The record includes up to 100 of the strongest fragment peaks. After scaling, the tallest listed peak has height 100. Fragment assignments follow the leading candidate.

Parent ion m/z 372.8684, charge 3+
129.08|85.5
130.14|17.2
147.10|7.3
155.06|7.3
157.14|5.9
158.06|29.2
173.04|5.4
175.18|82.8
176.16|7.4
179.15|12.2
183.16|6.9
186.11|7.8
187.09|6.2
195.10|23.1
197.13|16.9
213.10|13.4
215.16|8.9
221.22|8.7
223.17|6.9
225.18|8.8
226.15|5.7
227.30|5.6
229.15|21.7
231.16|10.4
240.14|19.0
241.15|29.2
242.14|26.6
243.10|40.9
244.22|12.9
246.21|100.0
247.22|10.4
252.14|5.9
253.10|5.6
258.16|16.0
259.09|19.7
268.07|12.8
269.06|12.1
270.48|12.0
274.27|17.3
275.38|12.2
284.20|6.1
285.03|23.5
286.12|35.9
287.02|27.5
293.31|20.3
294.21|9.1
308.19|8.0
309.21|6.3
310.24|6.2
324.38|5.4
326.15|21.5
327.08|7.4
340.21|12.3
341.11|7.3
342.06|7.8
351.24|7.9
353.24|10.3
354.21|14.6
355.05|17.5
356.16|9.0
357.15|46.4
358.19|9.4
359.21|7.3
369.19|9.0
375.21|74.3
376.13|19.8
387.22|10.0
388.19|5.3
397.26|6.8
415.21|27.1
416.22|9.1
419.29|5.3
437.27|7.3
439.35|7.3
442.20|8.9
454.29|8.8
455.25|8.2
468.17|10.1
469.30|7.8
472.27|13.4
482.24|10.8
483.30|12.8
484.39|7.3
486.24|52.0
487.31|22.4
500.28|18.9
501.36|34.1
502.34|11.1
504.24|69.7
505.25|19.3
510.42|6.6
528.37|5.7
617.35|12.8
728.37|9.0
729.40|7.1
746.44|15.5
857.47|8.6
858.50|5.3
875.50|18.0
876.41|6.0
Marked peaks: 157.14 (y1-H2O) | 158.06 (y1-NH3) | 175.18 (y1) | 186.11 (b3++) | 225.18 (b2-NH3) | 229.15 (y2-NH3) | 246.21 (y2) | 353.24 (b3-H2O) | 354.21 (b3-NH3) | 357.15 (y3-H2O) | 375.21 (y3) | 376.13 (y3 13C) | 482.24 (b4-H2O) | 500.28 (b4) | 504.24 (y4) | 505.25 (y4 13C) | 617.35 (y5) | 746.44 (y6) | 875.50 (y7) | 876.41 (y7 13C)
Ranking:
  LKEELEEAR (prob. 0.90)
Formula: C47H81N13O18
Calculated monoisotopic mass: 1115.5823 Da
Precursor error: +1.0 ppm

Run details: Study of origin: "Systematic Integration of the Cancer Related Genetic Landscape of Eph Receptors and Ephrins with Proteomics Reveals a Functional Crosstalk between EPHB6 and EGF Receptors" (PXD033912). The sample material stems from Homo sapiens. The sample: strain: HEK293 Flp-In T-REx; material: cells; extract: streptavidin pulldown (BioID). Mass spectrometer: Orbitrap Fusion. Fragment m/z values are accurate only to about 0.5.